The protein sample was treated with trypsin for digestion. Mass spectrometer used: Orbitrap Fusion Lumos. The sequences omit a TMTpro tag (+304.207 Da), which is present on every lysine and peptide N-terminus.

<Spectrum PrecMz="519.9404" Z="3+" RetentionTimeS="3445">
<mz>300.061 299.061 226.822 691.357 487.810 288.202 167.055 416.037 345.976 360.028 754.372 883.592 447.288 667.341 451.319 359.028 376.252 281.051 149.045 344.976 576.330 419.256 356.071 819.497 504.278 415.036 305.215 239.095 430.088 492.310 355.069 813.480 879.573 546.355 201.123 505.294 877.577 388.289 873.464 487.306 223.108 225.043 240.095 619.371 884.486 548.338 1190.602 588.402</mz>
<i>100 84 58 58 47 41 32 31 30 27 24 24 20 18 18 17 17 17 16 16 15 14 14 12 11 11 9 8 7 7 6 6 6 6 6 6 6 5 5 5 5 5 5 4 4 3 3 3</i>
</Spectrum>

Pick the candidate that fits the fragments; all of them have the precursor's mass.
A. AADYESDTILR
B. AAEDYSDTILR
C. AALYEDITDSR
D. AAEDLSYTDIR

D

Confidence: confident
Identified fragments: y2 = 288.20, cleaved tag = 305.22, b1 = 376.25, b2 = 447.29, y4 = 504.28, a3 = 548.34, b3 = 576.33, y5 = 667.34, b4 = 691.36, y6 = 754.37, b6-H2O = 873.46